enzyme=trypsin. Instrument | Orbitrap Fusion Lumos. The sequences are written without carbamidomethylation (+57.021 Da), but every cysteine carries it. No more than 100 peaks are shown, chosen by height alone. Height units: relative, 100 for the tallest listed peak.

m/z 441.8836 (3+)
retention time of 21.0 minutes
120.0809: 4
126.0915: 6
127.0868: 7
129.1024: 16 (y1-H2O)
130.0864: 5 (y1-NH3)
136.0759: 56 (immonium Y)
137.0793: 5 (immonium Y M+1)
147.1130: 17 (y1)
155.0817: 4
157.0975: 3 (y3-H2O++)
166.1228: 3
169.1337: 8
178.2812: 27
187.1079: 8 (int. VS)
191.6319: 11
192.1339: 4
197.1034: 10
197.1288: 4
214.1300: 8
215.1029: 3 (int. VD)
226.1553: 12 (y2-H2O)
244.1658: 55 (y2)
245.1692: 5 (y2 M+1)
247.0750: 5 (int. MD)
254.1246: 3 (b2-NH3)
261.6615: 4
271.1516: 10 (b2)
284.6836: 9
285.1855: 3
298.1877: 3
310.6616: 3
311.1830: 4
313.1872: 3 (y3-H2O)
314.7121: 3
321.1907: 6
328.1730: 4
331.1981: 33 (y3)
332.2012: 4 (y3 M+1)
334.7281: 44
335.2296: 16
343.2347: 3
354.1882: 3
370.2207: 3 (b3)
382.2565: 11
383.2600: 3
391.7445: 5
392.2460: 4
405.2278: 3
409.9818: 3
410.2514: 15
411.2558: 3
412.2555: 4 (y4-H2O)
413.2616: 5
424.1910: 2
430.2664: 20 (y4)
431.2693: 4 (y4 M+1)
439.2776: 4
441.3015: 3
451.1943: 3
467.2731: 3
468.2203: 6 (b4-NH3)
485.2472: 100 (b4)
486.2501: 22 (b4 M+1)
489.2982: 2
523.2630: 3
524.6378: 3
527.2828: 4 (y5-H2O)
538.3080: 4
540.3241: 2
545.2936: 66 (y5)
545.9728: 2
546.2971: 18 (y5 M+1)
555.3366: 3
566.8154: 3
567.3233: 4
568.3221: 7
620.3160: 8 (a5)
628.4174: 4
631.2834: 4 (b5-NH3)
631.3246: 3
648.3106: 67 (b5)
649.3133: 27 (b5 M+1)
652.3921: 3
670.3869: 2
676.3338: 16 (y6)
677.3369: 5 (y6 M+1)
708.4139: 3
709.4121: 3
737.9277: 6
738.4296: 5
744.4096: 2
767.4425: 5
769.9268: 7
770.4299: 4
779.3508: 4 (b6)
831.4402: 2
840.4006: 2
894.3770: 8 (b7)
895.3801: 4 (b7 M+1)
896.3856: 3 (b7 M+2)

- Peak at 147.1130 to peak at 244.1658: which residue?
  A difference of 97.0528 is observed; it matches proline (P), residue mass 97.0528.

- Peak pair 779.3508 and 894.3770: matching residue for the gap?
  The step is 115.0262; aspartate (D) has residue mass 115.0269 and matches it.

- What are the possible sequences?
  NRVDYMDVSPK, 0.99

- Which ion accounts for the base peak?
  The signal at m/z 485.2472 corresponds to b4, namely the first 4 residues (NRVD), charge 1+.

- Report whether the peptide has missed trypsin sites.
  1 in total, after R2.

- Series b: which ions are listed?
  b2, b3, b4, b5, b6 and b7.